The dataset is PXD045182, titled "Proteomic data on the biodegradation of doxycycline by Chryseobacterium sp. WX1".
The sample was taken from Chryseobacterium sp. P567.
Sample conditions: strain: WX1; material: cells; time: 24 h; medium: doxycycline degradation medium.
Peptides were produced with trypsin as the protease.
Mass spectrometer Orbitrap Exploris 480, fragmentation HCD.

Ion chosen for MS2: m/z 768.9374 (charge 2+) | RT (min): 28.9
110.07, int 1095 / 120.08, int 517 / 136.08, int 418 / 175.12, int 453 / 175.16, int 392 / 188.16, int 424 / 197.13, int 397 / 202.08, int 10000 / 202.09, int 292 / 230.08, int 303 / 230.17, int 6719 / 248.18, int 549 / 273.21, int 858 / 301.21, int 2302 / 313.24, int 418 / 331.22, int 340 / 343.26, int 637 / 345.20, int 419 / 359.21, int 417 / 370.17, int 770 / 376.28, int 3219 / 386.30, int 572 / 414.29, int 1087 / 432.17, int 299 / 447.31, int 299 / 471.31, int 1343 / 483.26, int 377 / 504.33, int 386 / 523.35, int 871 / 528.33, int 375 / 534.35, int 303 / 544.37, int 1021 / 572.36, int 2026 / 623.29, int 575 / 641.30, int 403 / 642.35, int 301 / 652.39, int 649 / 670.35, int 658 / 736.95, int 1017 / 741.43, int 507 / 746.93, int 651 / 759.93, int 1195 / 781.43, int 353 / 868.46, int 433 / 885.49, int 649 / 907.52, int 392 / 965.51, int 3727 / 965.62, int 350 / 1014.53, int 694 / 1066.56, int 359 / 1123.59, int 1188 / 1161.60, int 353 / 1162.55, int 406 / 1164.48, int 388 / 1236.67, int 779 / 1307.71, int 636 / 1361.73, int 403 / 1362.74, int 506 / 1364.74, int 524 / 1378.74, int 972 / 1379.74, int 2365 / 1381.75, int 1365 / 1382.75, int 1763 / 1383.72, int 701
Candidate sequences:
  [TMT6plex]-ALGTPSEEFK[TMT6plex] (very strong)
PTMs: a TMT 6/10/11-plex tag on the N-terminus and a TMT 6/10/11-plex tag on K10; Molecular formula: C64[13C]8H115N13[15N]2O21; Calculated mass: 1535.8601 Da; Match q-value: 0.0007; From protein: Aminopeptidase P family protein (EU348_03315, A0A411DIP1); Residues: 410-419; Peptide ends: one end was not made by the enzyme; Stretches of unproven order: none
Assigned peaks: F immonium = 120.08; whole tag = 230.17; a(1) = 273.21; b(1) = 301.21; y(1) = 376.28; a(2) = 386.30; b(2) = 414.29; b(3) = 471.31; y(6)++ = 483.26; y(2) = 523.35; a(4) = 544.37; b(4) = 572.36; y(3) = 652.39; p-H2O++ = 759.93; y(4) = 781.43; y(5) = 868.46; b(7) = 885.49; y(6) = 965.51; b(8) = 1014.53; y(7) = 1066.56; y(8) = 1123.59; b(9) = 1161.60; y(9) = 1236.67